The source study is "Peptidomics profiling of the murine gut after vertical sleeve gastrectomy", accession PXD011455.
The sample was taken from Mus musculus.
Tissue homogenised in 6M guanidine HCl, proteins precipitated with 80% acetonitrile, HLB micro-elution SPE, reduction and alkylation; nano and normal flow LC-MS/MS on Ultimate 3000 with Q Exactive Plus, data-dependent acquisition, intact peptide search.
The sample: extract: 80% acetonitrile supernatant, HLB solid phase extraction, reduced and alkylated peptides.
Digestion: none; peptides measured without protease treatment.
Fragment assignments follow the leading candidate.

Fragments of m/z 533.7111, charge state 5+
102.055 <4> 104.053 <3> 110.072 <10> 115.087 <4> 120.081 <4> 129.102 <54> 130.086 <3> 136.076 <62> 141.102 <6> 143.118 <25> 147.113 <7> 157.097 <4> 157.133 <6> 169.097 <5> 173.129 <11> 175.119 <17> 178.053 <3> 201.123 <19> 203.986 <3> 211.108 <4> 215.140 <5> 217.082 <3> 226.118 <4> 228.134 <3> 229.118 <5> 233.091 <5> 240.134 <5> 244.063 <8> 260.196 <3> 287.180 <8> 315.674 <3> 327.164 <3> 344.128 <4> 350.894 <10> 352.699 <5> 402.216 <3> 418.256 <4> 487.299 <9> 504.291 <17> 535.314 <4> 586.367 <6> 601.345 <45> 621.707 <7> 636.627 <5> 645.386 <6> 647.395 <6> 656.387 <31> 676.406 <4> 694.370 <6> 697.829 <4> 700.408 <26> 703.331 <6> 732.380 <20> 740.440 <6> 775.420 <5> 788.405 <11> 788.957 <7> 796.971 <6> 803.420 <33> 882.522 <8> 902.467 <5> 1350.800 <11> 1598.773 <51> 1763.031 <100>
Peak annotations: [(104.05, "Imm-M"), (110.07, "Imm-H"), (129.10, "int VG-CO"), (136.08, "Imm-Y"), (157.10, "int VG"), (157.13, "a2"), (173.13, "int VT-CO"), (175.12, "y1"), (201.12, "int VT"), (228.13, "int LN"), (402.22, "b7²⁺"), (487.30, "y4"), (504.29, "b4"), (586.37, "y5"), (601.35, "b5"), (647.40, "y11²⁺"), (700.41, "y6"), (732.38, "b6"), (796.97, "y14²⁺"), (803.42, "b7"), (1350.80, "y12"), (1763.03, "y16")]
Putative peptide: ALRYPMAVGLNKGHKVTKNVSKPR
Confidence: 99%
Mods: none
Theoretical neutral mass: 2663.5170 Da
Precursor mass error: +0.8 ppm
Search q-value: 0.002
From protein: Large ribosomal subunit protein eL36 (Rpl36, P47964)
Residues: 2-25
Protein's organism: Mus musculus
Observed mass: 2663.519 Da